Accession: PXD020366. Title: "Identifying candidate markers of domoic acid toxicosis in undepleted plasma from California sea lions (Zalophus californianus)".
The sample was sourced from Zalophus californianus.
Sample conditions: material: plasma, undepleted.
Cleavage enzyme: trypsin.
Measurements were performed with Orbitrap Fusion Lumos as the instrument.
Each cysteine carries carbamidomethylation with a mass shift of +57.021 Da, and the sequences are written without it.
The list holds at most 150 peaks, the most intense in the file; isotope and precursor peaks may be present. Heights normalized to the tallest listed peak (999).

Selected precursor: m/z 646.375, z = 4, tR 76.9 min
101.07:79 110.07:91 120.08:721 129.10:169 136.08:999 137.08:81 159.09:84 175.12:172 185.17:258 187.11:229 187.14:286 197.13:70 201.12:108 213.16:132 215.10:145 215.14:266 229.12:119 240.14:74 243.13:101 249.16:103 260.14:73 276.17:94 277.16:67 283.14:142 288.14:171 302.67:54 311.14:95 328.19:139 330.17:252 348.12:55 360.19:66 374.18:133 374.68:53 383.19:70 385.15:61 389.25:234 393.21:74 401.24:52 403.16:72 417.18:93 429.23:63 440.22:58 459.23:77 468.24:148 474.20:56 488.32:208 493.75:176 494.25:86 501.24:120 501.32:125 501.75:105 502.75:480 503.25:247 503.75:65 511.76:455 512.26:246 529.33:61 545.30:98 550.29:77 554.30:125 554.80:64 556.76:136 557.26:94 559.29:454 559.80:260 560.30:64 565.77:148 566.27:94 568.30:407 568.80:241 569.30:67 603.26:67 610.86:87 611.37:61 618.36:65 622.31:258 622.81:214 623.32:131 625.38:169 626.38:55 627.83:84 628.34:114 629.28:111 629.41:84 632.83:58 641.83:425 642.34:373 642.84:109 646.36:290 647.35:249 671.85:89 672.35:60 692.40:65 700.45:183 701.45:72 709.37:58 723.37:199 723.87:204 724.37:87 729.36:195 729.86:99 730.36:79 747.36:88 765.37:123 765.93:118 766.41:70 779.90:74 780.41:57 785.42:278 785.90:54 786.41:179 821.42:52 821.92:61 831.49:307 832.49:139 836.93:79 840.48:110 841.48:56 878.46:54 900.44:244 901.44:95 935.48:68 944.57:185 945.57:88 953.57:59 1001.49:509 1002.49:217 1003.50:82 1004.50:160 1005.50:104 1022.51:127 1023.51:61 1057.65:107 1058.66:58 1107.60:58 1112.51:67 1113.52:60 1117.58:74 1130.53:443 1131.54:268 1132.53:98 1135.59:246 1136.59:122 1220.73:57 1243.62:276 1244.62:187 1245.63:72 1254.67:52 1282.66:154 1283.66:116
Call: VLQELKELVFYYLIMAKGGIVR (almost certain, 99%)
Bonds covered: 13 of 21
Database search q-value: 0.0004
Protein match: Alpha-2-macroglobulin (LOC113922167, A0A6J2D0A8)
Residues: 486-507
Taxon: Zalophus californianus
Measured neutral mass: 2581.471 Da
Residues whose order the peaks leave open: V1-L2, Q3-E7, G18-V21
Peak assignments: 136.08: imm. Y, 120.08: imm. F, 831.49: y8, 185.17: a2, 944.57: y9, 700.45: y7, 175.12: y1, 832.49: y8+i, 213.16: b2, 501.32: y5, 765.93: y13^2, 840.48: b7, 1057.65: y10, 945.57: y9+i, 610.86: y11^2, 629.41: y6, 137.08: imm. Y+i, 101.07: imm. Q, 701.45: y7+i, 692.40: y12^2, 529.33: y10^2, 611.37: y11^2+i, 953.57: b8, 1058.66: y10+i, 1220.73: y11, 841.48: b7+i, 474.20: internal-FYY
Likely also present: EHRQVDLGSLFYLTLDVLETDCHVLTR [z=5] - 276.17: y2, 389.25: y3, 488.32: y4, 625.38: y5, 785.42: y6, 900.44: y7, 1001.49: y8, 1022.51: b9, 1130.53: y9, 1135.59: b10, 1243.62: y10, 1282.66: b11